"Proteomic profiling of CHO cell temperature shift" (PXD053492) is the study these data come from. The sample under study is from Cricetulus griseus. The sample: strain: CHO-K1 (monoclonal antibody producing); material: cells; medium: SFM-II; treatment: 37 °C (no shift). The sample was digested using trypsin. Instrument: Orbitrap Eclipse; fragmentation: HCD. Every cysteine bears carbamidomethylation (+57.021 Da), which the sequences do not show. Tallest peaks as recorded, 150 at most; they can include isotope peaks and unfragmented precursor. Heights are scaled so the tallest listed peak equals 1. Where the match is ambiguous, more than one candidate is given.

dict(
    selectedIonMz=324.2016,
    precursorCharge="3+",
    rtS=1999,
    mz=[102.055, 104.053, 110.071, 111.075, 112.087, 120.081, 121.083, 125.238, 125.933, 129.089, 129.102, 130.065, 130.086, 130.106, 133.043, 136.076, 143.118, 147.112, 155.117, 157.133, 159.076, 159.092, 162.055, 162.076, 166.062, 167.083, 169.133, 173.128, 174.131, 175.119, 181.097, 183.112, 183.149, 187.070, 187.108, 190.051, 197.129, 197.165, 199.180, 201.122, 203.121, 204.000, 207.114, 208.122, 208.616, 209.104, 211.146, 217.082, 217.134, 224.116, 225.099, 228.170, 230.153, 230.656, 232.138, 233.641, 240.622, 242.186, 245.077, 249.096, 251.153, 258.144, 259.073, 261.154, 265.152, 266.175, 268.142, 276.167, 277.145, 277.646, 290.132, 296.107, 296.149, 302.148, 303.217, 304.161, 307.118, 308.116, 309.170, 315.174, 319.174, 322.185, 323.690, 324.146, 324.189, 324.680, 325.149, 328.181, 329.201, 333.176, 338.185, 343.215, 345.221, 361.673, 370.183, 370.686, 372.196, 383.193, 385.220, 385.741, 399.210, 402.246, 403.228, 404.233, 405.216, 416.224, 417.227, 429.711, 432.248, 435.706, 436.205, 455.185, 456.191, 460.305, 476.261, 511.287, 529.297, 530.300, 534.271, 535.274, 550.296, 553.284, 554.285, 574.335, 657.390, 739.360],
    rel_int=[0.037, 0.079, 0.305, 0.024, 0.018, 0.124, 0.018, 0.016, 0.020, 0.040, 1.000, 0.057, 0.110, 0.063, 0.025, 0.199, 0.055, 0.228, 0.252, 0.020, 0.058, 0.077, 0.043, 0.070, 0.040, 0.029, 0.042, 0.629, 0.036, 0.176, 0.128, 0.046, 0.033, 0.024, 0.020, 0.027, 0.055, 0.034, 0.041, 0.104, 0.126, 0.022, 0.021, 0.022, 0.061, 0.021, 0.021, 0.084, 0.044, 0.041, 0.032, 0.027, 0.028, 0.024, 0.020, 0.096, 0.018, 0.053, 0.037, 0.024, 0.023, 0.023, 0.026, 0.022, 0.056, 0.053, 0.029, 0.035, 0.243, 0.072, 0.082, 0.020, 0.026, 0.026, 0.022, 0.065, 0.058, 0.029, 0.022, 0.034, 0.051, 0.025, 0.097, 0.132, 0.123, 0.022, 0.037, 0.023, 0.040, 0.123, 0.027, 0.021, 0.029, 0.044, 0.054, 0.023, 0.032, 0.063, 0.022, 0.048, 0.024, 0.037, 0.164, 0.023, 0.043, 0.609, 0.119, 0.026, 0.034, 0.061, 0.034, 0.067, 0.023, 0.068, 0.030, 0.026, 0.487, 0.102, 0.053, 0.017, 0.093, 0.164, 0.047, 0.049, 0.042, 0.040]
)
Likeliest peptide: SLLKPVGEK
Reliability: 99%
PTMs: none
Formula: C44H79N11O13
Share of listed intensity explained: 34%
Cleavages seen: 6 of 8
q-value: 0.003
Protein: BMS1, ribosome biogenesis factor (Bms1, G3HKS8)
Taxon: Cricetulus griseus
Measured neutral mass: 969.583 Da
Cleavage: one end was not made by the enzyme
Residues whose order the peaks leave open: S1-L2, G7-E8
Marked peaks: {"147.112": "y1", "333.176": "y3", "432.248": "y4", "529.297": "y5", "265.152": "y5++", "657.390": "y6", "329.201": "y6++", "385.741": "y7++", "201.122": "b2", "129.102": "y1-H2O", "130.086": "y1-NH3", "258.144": "y2-H2O", "511.287": "y5-H2O", "183.112": "b2-H2O", "173.128": "a2", "383.193": "int(PVGE)", "102.055": "immonium E", "130.106": "y1-H2O iso1", "174.131": "a2 iso1", "530.300": "y5 iso1"}